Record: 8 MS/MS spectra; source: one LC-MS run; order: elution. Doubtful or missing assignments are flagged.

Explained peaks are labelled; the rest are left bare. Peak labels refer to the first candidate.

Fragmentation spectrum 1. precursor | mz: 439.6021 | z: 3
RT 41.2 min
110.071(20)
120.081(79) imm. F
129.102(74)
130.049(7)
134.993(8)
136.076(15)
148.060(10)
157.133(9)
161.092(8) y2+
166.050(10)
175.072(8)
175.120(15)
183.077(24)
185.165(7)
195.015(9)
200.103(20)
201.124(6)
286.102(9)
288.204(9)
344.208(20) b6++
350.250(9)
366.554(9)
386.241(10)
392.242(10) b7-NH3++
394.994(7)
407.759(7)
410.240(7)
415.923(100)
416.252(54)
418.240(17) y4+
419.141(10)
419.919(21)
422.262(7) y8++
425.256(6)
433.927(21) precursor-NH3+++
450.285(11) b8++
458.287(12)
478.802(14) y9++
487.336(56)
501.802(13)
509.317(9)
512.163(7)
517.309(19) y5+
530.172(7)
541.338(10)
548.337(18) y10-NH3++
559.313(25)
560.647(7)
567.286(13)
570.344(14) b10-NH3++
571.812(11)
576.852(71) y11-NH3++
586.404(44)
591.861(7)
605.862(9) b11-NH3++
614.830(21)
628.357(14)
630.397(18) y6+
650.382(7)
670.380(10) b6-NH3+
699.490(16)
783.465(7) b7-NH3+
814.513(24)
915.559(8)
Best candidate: FGRIGRLVTRAA (prob. 0.98)
Bonds covered: 6 of 11
Protein's organism: Homo sapiens
Likely also present: AQDSTDLVAKLR [z=3] - 175.12 y1+ | 200.10 b2+ | 288.20 y2+ | 487.34 y4+ | 586.40 y5+ | 699.49 y6+ | 814.51 y7+ | 915.56 y8+

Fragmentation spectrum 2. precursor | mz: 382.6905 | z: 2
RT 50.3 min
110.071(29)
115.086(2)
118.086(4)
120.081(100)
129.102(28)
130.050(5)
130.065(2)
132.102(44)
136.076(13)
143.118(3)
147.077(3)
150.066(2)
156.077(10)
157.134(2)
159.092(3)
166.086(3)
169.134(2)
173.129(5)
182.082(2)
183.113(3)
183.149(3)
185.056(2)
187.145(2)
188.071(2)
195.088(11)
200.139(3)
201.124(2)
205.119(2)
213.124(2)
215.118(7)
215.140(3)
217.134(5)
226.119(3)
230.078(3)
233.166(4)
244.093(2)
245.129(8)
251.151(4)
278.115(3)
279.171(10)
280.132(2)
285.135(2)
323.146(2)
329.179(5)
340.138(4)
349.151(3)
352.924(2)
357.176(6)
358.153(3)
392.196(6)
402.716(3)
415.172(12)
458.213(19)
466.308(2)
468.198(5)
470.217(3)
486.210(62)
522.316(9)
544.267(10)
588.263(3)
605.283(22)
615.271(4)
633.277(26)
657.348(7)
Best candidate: no reliable match

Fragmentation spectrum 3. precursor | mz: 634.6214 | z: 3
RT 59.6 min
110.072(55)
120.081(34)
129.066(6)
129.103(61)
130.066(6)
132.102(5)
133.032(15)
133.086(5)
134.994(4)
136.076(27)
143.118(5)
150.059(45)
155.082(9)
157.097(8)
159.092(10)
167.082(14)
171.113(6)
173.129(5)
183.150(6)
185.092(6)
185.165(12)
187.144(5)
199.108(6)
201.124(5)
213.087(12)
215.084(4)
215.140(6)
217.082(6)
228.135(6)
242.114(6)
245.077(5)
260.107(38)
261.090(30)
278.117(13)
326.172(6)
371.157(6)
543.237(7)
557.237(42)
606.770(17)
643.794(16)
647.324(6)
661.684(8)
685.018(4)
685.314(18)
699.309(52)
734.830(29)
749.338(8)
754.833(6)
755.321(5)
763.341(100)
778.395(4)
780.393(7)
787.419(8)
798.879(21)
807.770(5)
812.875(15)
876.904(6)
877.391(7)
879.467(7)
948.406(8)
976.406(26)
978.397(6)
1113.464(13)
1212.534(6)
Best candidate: no confident match

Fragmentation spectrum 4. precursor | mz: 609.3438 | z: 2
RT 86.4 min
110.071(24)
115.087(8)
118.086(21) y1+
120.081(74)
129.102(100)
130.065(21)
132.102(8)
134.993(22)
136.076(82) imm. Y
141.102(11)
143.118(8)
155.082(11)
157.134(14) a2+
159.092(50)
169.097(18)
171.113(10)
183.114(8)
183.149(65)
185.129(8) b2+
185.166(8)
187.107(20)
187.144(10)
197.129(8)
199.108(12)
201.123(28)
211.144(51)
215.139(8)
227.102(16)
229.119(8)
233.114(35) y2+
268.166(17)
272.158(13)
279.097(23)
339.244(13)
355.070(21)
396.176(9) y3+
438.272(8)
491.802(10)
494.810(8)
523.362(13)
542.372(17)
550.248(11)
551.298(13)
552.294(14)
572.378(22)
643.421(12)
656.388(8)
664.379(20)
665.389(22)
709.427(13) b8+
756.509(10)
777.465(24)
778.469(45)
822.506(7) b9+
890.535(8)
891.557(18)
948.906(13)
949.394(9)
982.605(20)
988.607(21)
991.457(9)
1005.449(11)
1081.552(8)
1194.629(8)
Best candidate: ALGPLVTGLYDV (prob. 0.75)

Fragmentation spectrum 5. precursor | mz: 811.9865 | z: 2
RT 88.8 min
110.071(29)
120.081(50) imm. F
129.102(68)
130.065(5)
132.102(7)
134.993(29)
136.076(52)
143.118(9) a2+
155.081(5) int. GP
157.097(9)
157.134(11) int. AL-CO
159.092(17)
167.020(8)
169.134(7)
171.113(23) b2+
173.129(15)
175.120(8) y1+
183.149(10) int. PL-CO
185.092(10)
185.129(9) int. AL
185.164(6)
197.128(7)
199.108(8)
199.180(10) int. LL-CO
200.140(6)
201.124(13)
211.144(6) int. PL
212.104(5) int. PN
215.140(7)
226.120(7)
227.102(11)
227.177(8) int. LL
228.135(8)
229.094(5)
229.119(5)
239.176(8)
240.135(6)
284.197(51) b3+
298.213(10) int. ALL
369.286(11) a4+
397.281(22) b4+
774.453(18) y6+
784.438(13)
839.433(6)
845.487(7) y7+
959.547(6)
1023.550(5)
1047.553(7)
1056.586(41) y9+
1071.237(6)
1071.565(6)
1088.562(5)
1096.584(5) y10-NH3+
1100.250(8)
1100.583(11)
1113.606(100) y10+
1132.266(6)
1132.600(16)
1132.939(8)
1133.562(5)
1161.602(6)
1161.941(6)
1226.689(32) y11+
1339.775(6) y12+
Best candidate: VALLIGPNAPLIFER (prob. 0.99)
Bonds covered: 8 of 14
Protein's organism: Homo sapiens

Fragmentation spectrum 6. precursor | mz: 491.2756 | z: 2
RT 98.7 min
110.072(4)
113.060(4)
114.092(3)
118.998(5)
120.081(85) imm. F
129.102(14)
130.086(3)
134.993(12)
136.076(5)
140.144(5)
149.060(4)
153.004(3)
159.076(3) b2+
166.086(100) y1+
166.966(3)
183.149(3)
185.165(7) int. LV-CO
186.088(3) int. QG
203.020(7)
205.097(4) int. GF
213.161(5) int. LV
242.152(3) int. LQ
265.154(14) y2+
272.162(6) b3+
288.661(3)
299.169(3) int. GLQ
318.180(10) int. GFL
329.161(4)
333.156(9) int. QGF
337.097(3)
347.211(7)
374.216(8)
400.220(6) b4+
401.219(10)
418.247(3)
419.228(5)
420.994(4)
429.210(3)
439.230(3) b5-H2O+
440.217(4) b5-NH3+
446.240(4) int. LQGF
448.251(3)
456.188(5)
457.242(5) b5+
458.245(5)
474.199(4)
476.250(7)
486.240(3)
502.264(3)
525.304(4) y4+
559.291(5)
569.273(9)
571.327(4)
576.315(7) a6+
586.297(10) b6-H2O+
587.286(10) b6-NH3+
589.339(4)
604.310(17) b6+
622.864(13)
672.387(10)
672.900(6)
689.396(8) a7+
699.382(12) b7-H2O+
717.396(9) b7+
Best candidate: TGLQGFLVF (prob. 0.95)
Bonds covered: 7 of 8

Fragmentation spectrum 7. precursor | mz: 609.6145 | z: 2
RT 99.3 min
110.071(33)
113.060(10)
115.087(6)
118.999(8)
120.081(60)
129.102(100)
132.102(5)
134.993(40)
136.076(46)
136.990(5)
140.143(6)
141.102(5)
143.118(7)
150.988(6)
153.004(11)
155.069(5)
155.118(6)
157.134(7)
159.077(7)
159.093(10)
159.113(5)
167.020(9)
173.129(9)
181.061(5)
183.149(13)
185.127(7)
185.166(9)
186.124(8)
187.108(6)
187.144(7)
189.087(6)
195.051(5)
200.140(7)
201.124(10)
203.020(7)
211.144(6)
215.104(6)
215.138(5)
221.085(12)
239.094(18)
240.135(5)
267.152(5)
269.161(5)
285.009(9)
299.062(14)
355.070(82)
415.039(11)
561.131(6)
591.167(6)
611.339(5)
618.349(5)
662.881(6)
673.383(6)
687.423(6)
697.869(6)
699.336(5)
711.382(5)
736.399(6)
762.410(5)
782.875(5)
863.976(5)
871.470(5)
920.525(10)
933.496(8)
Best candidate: unidentified

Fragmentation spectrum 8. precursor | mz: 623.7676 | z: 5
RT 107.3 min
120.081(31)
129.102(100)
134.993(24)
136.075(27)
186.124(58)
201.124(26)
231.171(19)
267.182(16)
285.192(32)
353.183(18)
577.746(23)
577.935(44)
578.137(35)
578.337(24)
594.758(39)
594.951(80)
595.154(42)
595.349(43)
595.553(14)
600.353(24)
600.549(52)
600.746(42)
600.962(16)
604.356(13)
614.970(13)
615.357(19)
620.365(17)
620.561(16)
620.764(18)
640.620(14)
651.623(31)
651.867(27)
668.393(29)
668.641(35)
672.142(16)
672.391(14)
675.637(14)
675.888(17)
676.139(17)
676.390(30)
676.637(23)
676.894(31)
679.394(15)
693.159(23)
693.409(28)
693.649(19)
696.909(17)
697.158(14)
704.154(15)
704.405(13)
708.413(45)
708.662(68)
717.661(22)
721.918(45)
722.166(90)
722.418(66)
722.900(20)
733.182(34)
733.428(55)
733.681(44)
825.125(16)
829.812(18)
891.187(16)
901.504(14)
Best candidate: not identified

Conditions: The study's record names Escherichia coli and Homo sapiens. A549 cells infected with Salmonella enterica; MAPP proteasome-peptide isolation, proteasome pull-down and whole-cell extract; trypsin digestion for shotgun; label-free LC-MS/MS on Orbitrap Exploris 480. Sample conditions: strain: A549; material: cells. The spectra come from peptides that were not subjected to protease digestion. Precursors were fragmented using HCD; instrument: Orbitrap Exploris 480.